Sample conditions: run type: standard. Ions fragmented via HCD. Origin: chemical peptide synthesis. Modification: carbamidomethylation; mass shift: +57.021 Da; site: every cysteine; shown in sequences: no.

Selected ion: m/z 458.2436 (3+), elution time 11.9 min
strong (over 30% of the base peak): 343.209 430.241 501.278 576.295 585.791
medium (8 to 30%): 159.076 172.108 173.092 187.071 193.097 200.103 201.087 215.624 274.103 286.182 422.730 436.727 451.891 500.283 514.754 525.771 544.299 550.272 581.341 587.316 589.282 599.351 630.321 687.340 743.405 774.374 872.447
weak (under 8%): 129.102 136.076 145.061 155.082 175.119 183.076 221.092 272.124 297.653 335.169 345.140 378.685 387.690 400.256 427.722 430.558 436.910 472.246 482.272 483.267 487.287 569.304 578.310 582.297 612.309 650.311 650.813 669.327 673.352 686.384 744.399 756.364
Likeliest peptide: AQKATVSGEASPAR 99%
Monoisotopic mass: 1371.7106 Da
Error: -1.2 ppm
Share of listed intensity explained: 69%
Cleavages seen: 9 of 13
Neutral mass: 1371.709 Da
Peak identities:
| m/z | ion |
|---|---|
| 175.119 | y1 |
| 343.209 | y3 |
| 172.108 | y3++ |
| 430.241 | y4 |
| 215.624 | y4++ |
| 501.278 | y5 |
| 630.321 | y6 |
| 687.340 | y7 |
| 774.374 | y8 |
| 387.690 | y8++ |
| 587.316 | y12++ |
| 200.103 | b2 |
| 500.283 | b5 |
| 599.351 | b6 |
| 686.384 | b7 |
| 743.405 | b8 |
| 872.447 | b9 |
| 436.727 | b9++ |
| 472.246 | b10++ |
| 483.267 | y5-H2O |
| 612.309 | y6-H2O |
| 669.327 | y7-H2O |
| 335.169 | y7-H2O++ |
| 756.364 | y8-H2O |
| 378.685 | y8-H2O++ |
| 514.754 | y11-NH3++ |
| 578.310 | y12-H2O++ |
| 183.076 | b2-NH3 |
| 482.272 | b5-H2O |
| 581.341 | b6-H2O |
| 427.722 | b9-H2O++ |
| 145.061 | internal-SG |
| 155.082 | internal-AT-H2O |
| 159.076 | internal-AS |
| 173.092 | internal-AT |
| 187.071 | internal-GE |
| 201.087 | internal-EA |
| 274.103 | internal-SGE |
| 345.140 | internal-SGEA |
| 400.256 | internal-KATV |